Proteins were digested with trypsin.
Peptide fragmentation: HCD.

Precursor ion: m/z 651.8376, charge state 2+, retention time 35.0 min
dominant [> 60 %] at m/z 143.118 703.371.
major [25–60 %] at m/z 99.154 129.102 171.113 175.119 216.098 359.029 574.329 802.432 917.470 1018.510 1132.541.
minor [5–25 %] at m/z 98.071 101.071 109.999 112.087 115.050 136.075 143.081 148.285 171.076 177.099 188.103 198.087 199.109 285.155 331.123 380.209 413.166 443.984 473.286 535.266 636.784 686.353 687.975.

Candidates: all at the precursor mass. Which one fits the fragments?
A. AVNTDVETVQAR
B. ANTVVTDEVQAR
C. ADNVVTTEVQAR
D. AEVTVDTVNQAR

A, i.e. AVNTDVETVQAR. Matches among the b and y ions: 10 for A, 3 for B, 3 for C and 1 for D.

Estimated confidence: almost certain
Peak identities:
101.071: immonium Q
112.087: immonium R-NH3
143.118: a2
171.113: b2
175.119: y1
188.103: NT-CO internal
198.087: NT-H2O internal
216.098: NT internal
285.155: b3
331.123: NTD internal
473.286: y4
574.329: y5
686.353: y6-NH3
703.371: y6
802.432: y7
917.470: y8
1018.510: y9
1132.541: y10